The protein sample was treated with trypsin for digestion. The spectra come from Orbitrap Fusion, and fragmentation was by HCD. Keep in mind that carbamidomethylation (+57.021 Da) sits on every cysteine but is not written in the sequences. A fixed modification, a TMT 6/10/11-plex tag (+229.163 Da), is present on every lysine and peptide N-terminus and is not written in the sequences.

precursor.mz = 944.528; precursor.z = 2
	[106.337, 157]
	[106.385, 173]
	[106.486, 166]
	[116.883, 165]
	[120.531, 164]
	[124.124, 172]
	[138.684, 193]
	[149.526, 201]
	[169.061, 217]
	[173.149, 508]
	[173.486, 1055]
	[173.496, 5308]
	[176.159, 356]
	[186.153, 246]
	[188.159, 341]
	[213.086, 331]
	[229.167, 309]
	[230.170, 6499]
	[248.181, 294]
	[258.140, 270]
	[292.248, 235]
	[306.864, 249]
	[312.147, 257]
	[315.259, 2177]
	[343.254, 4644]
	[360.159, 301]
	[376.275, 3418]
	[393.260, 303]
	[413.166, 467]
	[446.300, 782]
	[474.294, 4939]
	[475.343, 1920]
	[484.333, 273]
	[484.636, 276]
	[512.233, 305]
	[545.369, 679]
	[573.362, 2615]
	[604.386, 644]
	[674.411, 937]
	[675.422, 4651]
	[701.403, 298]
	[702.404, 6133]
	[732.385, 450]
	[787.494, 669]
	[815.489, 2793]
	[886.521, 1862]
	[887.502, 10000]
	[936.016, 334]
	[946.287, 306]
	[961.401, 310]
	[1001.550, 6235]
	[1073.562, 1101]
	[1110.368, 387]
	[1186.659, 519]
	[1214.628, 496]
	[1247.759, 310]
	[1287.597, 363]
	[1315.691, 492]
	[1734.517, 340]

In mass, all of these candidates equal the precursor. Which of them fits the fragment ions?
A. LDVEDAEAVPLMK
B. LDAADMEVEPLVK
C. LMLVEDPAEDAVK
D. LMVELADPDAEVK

D, that is, LMVELADPDAEVK. Looking at matched b and y ions, we get 2 for A, 3 for B, 6 for C and 15 for D.

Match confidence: near certain
Fragment assignments:
| m/z | ion |
|---|---|
| 213.086 | internal-DP |
| 230.170 | cleaved tag |
| 315.259 | a1 |
| 343.254 | b1 |
| 360.159 | internal-MVE |
| 376.275 | y1 |
| 413.166 | internal-PDAE |
| 446.300 | a2 |
| 474.294 | b2 |
| 475.343 | y2 |
| 512.233 | internal-PDAEV |
| 545.369 | a3 |
| 573.362 | b3 |
| 604.386 | y3 |
| 674.411 | a4 |
| 675.422 | y4 |
| 702.404 | b4 |
| 787.494 | a5 |
| 815.489 | b5 |
| 886.521 | b6 |
| 887.502 | y6 |
| 936.016 | precursor-17^2 |
| 1001.550 | b7 |
| 1073.562 | y8 |
| 1186.659 | y9 |
| 1315.691 | y10 |